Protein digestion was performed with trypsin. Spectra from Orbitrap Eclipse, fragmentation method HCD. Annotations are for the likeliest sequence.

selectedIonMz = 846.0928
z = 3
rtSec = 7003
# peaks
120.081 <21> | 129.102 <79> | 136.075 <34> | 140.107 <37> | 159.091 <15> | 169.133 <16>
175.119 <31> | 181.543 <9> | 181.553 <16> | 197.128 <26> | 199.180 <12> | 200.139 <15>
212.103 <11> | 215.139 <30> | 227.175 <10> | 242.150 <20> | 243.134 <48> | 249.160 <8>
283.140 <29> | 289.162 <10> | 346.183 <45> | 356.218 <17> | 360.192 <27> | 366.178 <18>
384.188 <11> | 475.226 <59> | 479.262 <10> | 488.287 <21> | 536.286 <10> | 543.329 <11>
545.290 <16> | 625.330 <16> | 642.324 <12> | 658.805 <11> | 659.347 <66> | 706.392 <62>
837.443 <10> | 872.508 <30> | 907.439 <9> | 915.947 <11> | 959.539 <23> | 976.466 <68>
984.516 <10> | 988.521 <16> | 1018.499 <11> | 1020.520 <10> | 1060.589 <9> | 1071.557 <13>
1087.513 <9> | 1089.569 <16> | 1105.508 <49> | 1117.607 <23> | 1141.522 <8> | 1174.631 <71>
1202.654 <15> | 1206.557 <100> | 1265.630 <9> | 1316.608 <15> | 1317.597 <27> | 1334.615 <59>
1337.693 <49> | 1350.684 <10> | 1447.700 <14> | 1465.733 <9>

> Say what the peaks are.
[(175.12, "y1"), (289.16, "y2"), (346.18, "y3"), (475.23, "y4"), (659.35, "y5"), (976.47, "y7"), (1105.51, "y8"), (1206.56, "y9"), (1334.62, "y10"), (1447.70, "y11"), (915.95, "y15++"), (543.33, "b5"), (706.39, "b6"), (988.52, "b9"), (1089.57, "b10"), (545.29, "b10++"), (1202.65, "b11"), (642.32, "y5-NH3"), (1316.61, "y10-H2O"), (1317.60, "y10-NH3"), (658.81, "y10-H2O++"), (907.44, "y15-NH3++"), (1071.56, "b10-H2O"), (536.29, "b10-H2O++"), (169.13, "PV-CO internal"), (197.13, "PV internal"), (200.14, "AK internal"), (215.14, "TL internal"), (242.15, "LQ internal"), (283.14, "PGQ internal"), (360.19, "PVY internal"), (384.19, "PGQT internal"), (488.29, "KPVY internal"), (625.33, "PGQTLQ internal"), (120.08, "imm. F"), (136.08, "imm. Y"), (159.09, "imm. W")]

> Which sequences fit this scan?
FAKPVYPGQTLQTEMWK(prop)EGNR
Certainty: high, 90%